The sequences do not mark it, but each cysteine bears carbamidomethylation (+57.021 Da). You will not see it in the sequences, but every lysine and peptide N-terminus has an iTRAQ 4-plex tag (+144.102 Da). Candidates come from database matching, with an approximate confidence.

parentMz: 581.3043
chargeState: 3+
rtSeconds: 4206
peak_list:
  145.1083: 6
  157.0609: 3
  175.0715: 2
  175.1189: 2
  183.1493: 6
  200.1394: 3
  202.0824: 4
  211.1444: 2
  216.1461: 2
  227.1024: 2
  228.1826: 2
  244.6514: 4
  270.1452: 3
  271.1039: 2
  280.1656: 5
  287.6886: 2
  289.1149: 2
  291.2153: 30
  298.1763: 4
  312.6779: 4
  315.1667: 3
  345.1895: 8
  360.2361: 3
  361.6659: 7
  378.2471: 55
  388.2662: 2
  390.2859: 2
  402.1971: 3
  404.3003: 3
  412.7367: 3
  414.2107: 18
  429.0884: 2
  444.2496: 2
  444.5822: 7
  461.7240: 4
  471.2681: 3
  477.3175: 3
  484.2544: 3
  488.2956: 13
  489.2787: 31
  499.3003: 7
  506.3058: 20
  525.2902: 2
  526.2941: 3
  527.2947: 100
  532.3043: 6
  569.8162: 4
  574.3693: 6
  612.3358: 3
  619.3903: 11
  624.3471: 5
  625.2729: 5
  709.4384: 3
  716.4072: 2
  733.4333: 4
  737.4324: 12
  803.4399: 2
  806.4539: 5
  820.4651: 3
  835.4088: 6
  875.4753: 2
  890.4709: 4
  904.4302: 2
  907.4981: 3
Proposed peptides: {"AES(ph)LPLSSNLQSK": "99%"}
Modifications: phosphorylation on S3 | Elemental formula: C66[13C]6H125N18[15N]2O27P | Theoretical neutral mass: 1740.8903 Da | Precursor error: +0.5 ppm | Matched intensity: 80% | Cleavages seen: 10 of 12 | Protein: Rho guanine nucleotide exchange factor 28 (ARHGEF28, Q8N1W1) | Observed mass: 1740.891 Da
Peaks accounted for: 291.22 [y1] | 378.25 [y2] | 506.31 [y3] | 619.39 [y4] | 733.43 [y5] | 820.47 [y6] | 907.50 [y7] | 216.15 [b1] | 345.19 [b2] | 625.27 [b4] | 835.41 [b6] | 360.24 [y2-H2O] | 488.30 [y3-H2O] | 489.28 [y3-NH3] | 244.65 [y3-H2O(2+)] | 716.41 [y5-NH3] | 803.44 [y6-NH3] | 890.47 [y7-NH3] | 414.21 [b3-H3PO4] | 527.29 [b4-H3PO4] | 624.35 [b5-H3PO4] | 737.43 [b6-H3PO4] | 904.43 [b7-H2O] | 157.06 [int. SS-H2O] | 175.07 [int. SS] | 183.15 [int. LP-CO] | 202.08 [int. SN] | 211.14 [int. LP] | 271.10 [int. SSN-H2O] | 280.17 [int. PLS-H2O] | 289.11 [int. SSN] | 298.18 [int. PLS] | 315.17 [int. SNL] | 402.20 [int. LSSN] | 612.34 [int. PLSSNL] | 145.11 [whole tag]

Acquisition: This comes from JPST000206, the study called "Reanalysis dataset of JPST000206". The sample comes from Homo sapiens. Sample details: strain: HCT116; material: cells; extract: IMAC phosphopeptide enrichment; itraq mix: metastatic clone (116, 117) and non-metastatic parent clone (114, 115). Proteins were cut into peptides with trypsin. The spectra were recorded on LTQ Orbitrap Velos.